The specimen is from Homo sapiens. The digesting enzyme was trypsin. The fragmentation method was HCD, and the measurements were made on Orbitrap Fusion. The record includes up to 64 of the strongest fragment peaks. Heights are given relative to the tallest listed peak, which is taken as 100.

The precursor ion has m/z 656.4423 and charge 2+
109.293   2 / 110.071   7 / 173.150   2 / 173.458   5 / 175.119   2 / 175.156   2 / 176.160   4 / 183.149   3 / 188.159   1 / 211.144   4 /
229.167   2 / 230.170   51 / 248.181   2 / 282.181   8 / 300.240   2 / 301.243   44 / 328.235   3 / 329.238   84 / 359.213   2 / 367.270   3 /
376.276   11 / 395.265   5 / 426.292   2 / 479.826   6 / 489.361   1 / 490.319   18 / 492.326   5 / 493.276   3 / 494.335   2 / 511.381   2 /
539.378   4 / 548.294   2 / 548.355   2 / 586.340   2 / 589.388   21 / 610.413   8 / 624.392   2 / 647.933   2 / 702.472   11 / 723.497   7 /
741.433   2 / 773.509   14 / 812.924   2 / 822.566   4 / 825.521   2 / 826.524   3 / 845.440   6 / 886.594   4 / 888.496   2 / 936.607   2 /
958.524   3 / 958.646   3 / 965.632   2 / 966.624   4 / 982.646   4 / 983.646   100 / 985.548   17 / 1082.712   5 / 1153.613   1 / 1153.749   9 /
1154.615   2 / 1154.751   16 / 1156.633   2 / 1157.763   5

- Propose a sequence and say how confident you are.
  [TMT6plex]-VPLAIVNK[TMT6plex]
ID confidence: 99%

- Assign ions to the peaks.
  983.646,y7
329.238,b1
230.170,whole tag
301.243,a1
589.388,y3
490.319,y2
773.509,y5
376.276,y1
702.472,y4
282.181,internal PLA
610.413,b4
723.497,b5
492.326,y7²⁺
395.265,internal PLAI
966.624,y7-NH3
886.594,y6
539.378,b3
822.566,b6
211.144,internal PL
183.149,internal PL-CO
647.933,prec-NH3²⁺
494.335,internal PLAIV
936.607,b7
511.381,a3
426.292,b2

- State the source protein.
  Cytoplasmic dynein 1 heavy chain 1 (DYNC1H1, Q14204), residues 760 to 767.

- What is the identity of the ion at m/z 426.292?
  For m/z 426.292, the assignment is b2: the first 2 residues (VP), charge 1+.

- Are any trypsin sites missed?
  The peptide contains none.